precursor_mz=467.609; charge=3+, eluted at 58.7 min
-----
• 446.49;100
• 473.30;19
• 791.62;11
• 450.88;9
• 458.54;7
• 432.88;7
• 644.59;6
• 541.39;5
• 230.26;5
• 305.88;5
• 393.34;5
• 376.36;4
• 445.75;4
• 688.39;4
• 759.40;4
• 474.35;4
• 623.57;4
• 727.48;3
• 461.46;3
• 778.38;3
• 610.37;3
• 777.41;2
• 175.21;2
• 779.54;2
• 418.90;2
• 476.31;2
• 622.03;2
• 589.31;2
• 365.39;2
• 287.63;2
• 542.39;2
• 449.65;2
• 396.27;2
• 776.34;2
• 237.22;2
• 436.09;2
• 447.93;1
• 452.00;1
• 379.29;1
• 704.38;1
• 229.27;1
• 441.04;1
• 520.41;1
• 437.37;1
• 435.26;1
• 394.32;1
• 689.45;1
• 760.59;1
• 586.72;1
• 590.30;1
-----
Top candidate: [+229.1629]-VFPAM[+15.9949]HPK[+229.1629] (95%)
Chemical formula: C60[13C]8H107N13[15N]2O14S
Cleavages seen: 5 of 7
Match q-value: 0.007
Protein match: RNA-binding protein 34 (PAPYR_7736, A0ABQ8UFL6)
Order taken from the database: V1-F2, P3-A4
Identified fragments:
y1: 376.36
y2: 473.30
y3: 610.37
y3 2+: 305.88
b2: 476.31
b4: 644.59
b5: 791.62
y2 13C: 474.35

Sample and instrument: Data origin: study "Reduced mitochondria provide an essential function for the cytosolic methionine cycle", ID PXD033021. Species sampled: Paratrimastix pyriformis. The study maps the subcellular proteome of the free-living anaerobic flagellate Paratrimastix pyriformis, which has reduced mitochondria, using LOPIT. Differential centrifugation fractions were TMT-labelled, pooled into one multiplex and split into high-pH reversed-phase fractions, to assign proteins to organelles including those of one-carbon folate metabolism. Conditions of this sample: material: cells; tmt channels: differential centrifugation subcellular fractions (LOPIT). Protein digestion was performed with trypsin. Spectra were recorded on Orbitrap Fusion using CID fragmentation. Fragment m/z values are accurate only to about 0.5.